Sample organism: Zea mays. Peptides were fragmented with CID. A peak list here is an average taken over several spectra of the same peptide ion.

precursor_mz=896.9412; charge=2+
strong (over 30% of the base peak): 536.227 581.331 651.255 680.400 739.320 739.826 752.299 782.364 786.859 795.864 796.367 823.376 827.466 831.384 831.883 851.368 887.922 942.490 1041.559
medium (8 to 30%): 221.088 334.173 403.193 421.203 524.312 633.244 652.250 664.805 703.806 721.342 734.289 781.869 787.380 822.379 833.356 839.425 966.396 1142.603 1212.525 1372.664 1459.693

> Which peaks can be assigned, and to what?
221.088,b2
334.173,b3
403.193,b4-H2O
421.203,b4
524.312,y5
536.227,b5
581.331,y6
633.244,b6-H2O
651.255,b6
652.250,b6 13C
680.400,y7
703.806,b13 2+
721.342,y14-H2O 2+
734.289,b7-H2O
739.320,b14 2+
739.826,b14 2+ 13C
752.299,b7
786.859,b15-H2O 2+
795.864,b15 2+
796.367,b15 2+ 13C
822.379,b16-H2O 2+
823.376,a8
827.466,y8
831.384,b16 2+
831.883,b16 2+ 13C
833.356,b8-H2O
851.368,b8
887.922,p-H2O 2+
942.490,y9
966.396,b9
1041.559,y10
1142.603,y11
1212.525,b11
1372.664,y13
1459.693,y14

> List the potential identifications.
YGLSDDTVDFVGHALAL
Probability correct: 0.99

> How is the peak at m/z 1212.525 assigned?
m/z 1212.525 is due to b11, that is, the first 11 residues (YGLSDDTVDFV), charge 1+.